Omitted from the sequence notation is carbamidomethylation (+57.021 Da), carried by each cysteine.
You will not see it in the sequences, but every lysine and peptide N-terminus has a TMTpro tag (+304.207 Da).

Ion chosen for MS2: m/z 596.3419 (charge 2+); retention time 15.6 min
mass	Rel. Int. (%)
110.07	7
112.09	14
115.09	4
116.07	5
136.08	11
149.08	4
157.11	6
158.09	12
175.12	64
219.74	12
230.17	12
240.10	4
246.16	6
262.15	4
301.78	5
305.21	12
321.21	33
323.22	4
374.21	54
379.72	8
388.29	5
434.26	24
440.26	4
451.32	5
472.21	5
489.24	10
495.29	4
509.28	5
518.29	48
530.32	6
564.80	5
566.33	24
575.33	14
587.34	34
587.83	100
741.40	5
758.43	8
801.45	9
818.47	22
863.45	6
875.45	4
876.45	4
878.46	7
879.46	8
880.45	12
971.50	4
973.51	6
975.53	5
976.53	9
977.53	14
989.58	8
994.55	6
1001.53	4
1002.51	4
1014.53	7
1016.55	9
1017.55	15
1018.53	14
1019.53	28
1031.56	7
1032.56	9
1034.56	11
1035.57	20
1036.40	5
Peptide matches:
  EIRDQAR 0.95
Calculated monoisotopic mass: 1190.6692 Da
Error: +0.0 ppm
Cleavages seen: 5 of 6
Residues the ladder does not order: I2-R3
Labelled peaks: {"587.83": "precursor-NH3++", "175.12": "y1", "374.21": "y3", "587.34": "precursor-H2O++", "434.26": "b1", "818.47": "b4", "112.09": "R-NH3 immonium", "305.21": "cleaved tag", "158.09": "y1-NH3", "489.24": "y4", "801.45": "b4-NH3", "758.43": "y6", "379.72": "y6++", "246.16": "y2", "157.11": "y1-H2O", "472.21": "y4-NH3", "509.28": "b6++", "741.40": "y6-NH3"}

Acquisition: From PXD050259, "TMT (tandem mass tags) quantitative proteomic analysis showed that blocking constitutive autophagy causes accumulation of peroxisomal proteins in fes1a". The sample material stems from Arabidopsis thaliana. Sample details: material: seedlings; medium: MS solid medium. The digest was prepared with trypsin. Acquired on Q Exactive HF with HCD.